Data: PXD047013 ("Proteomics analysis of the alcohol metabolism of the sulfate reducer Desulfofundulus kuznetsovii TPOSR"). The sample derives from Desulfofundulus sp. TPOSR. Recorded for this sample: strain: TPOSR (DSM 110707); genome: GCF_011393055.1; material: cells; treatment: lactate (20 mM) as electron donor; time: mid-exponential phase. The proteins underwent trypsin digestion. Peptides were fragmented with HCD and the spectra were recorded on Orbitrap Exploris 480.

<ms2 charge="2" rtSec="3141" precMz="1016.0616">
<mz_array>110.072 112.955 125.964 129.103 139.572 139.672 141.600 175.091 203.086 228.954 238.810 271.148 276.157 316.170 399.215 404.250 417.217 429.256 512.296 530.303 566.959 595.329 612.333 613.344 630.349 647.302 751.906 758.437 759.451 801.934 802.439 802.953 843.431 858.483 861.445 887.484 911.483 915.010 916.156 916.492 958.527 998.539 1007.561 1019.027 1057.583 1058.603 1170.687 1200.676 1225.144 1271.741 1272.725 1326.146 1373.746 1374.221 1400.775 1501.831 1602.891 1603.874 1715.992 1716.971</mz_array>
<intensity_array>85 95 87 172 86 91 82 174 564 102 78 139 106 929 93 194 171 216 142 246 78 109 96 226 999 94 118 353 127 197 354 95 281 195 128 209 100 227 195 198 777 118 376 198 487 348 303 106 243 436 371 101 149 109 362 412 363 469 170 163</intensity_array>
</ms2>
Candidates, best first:
- AMILTTETLVAEKPEKEK | 0.99
PTMs: none; Molecular formula: C89H155N21O30S; Calculated mass: 2030.0969 Da; Mass error: +5.8 ppm; Cleavages seen: 14 of 17; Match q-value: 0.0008; Neutral mass: 2030.109 Da; Order not fixed by the main ion series: A1-M2, P14-E15, E17-K18
Labelled peaks: 630.349 is y5 | 316.170 is b3 | 958.527 is y8 | 203.086 is b2 | 1057.583 is y9 | 1271.741 is y11 | 1501.831 is y13 | 1007.561 is p-NH3++ | 1602.891 is y14 | 1400.775 is y12 | 802.439 is y14++ 13C | 758.437 is y6 | 1170.687 is y10 | 843.431 is b8-H2O | 530.303 is b5 | 915.010 is y16++ | 613.344 is b6-H2O | 429.256 is b4 | 887.484 is y7 | 801.934 is y14++ | 858.483 is y15++ | 404.250 is y3 | 175.091 is a2 | 129.103 is y1-H2O | 512.296 is b5-H2O | 861.445 is b8 | 276.157 is y2 | 612.333 is y5-H2O